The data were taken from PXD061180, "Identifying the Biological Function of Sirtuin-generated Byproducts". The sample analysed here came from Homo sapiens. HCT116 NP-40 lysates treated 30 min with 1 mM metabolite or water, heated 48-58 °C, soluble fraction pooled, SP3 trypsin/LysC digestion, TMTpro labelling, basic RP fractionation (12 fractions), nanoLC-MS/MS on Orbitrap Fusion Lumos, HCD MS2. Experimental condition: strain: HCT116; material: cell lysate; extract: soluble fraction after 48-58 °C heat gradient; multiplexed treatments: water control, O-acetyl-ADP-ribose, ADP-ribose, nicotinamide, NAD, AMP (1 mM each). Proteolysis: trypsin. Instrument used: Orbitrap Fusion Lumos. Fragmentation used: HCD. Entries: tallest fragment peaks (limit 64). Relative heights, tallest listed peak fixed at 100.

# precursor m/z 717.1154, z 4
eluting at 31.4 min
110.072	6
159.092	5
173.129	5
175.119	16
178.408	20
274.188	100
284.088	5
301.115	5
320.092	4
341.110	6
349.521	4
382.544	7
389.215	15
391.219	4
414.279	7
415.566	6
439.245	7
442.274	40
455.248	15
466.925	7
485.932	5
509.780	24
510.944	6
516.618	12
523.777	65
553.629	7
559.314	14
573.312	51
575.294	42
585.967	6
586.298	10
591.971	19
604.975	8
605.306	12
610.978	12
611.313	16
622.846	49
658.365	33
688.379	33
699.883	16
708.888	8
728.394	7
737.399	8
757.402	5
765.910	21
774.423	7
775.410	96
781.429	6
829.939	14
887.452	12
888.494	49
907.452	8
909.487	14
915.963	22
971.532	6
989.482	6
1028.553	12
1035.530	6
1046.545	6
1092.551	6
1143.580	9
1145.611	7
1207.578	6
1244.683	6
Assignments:
175.12,y1 +R
274.19,y2 +V
389.22,y3 +D
575.29,y4 +W
688.38,y5 +I
775.41,y6 +S
888.49,y7 +L
1035.53,y8 +M[Oxidation]
1092.55,y9 +G
1207.58,y10 +D
442.27,b1 +[TMTpro]-H
781.43,b4 +PNQ
391.22,b4^2
909.49,b5 +Q
455.25,b5^2
1046.55,b6 +H
523.78,b6^2
349.52,b6^3
1145.61,b7 +V
573.31,b7^2
382.54,b7^3
1244.68,b8 +V
622.85,b8^2
415.57,b8^3
658.37,b9^2 +A
439.25,b9^3
708.89,b10^2 +T
737.40,b11^2 +G
765.91,b12^2 +G
510.94,b12^3
829.94,b13^2 +Q
553.63,b13^3
887.45,b14^2 +D
591.97,b14^3
915.96,b15^2 +G
610.98,b15^3
989.48,b16^2 +M[Oxidation]
757.40,y6-H2O
971.53,y8-CH4SO
1028.55,y9-CH4SO
1143.58,y10-CH4SO
699.88,b10-H2O^2
728.39,b11-H2O^2
907.45,b15-NH3^2
414.28,a1
301.12,int(GQD)
320.09,int(DGM[Oxidation])
110.07,Imm-H
159.09,Imm-W
611.31,b15^3 M+1
Candidate: [TMTpro]-HPNQQHVVATGGQDGM[Oxidation]LSIWDVR 99%
PTMs: a TMTpro tag on the N-terminus and oxidation on M16
Chemical formula: C117[13C]7H194N36[15N]2O38S
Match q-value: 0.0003
Protein: Nucleoporin Nup43 (NUP43, Q8NFH3)
Residues: 226-248
Residues whose order the peaks leave open: P2-Q4